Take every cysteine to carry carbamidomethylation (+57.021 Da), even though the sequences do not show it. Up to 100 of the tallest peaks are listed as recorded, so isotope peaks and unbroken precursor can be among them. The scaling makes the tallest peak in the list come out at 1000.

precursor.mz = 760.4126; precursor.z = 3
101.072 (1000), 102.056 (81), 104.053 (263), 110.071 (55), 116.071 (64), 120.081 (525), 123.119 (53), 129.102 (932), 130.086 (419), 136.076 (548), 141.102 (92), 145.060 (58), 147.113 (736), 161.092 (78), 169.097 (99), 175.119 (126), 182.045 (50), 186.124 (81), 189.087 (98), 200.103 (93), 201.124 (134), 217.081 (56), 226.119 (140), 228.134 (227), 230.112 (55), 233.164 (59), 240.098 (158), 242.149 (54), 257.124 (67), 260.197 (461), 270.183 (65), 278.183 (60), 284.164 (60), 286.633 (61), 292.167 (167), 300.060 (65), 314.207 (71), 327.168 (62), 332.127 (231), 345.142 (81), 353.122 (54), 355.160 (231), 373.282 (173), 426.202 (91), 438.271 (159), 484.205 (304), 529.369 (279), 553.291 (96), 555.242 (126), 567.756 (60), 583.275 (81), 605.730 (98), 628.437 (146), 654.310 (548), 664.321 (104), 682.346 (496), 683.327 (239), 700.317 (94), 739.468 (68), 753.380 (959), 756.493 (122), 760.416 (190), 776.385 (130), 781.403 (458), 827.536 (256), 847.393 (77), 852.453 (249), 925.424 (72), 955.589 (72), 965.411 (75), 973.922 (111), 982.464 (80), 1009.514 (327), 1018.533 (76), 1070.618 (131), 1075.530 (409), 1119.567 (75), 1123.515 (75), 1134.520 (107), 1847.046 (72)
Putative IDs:
* APQEEVVVQQTDQAQVGVIIK (confidence 99%)
Theoretical neutral mass: 2278.2169 Da
Intensity explained: 55%
Bond coverage: 15 of 20
Protein: 40S ribosomal protein S33, putative (Tb07.8P12.320, Q57U30)
Neutral mass: 2278.216 Da
Order taken from the database: A1-P2, Q3-E4, Q9-T11, G17-V18
Labelled peaks: 101.072 = immonium Q, 753.380 = b7, 129.102 = y1-H2O, 147.113 = y1, 654.310 = b6, 682.346 = int. PQEEVV, 260.197 = y2, 130.086 = y1-NH3, 484.205 = int. PQEE, 529.369 = y5, 827.536 = y8, 852.453 = b8, 355.160 = int. PQE, 760.416 = prec+++, 373.282 = y3, 628.437 = y6, 1070.618 = y10, 555.242 = b5, 756.493 = y7, 169.097 = b2, 141.102 = a2, 426.202 = b4, 583.275 = int. PQEEV, 102.056 = immonium E, 345.142 = int. QTD, 955.589 = y9, 739.468 = y7-NH3, 270.183 = int. GVI

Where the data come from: Sample species: Trypanosoma brucei. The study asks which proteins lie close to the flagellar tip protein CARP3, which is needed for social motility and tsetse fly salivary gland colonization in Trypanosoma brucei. Experimental condition: material: cells; time: bloodstream form. Proteolytic enzyme: trypsin. Spectrometer: Q Exactive. Fragments with a clear isotope pattern were recalculated as singly charged ions.